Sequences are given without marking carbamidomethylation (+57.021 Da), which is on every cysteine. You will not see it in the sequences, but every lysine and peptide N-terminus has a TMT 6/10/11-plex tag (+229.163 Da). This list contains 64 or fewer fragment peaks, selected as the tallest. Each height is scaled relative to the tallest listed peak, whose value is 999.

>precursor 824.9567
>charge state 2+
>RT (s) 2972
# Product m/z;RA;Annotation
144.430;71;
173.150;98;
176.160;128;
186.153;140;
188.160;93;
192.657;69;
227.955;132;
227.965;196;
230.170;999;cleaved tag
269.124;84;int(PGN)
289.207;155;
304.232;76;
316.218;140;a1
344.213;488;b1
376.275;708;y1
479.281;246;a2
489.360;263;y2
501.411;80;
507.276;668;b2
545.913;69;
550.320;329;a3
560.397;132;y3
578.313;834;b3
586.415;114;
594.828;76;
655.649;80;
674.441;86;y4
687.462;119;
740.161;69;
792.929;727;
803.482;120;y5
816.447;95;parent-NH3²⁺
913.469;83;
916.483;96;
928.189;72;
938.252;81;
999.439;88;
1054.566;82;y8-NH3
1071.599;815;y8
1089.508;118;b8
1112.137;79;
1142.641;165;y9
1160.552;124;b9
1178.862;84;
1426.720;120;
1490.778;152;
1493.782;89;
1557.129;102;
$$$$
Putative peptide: NYAPGNENALK
ID confidence: 99%
Modified residues: only the fixed ones
Elemental formula: C67[13C]8H119N17[15N]2O22
Calculated mass: 1647.8986 Da
Precursor error: +0.1 ppm
Matched intensity: 65%
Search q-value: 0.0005
Protein: Protein 4.1 homolog (cora, Q9V8R9)
Residues: 610-620
Organism: Drosophila melanogaster
Residues whose order the peaks leave open: P4-N6

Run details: The sample analysed here came from Drosophila melanogaster. Recorded for this sample: material: embryos; time: 18-24 h after egg laying; extract: anti-HA immunoprecipitation; mixed conditions: BRWD3-HA IP and Oregon-R control IP, 3 replicates each. Proteolysis was carried out with trypsin. Mass spectrometer Orbitrap Fusion, fragmentation HCD.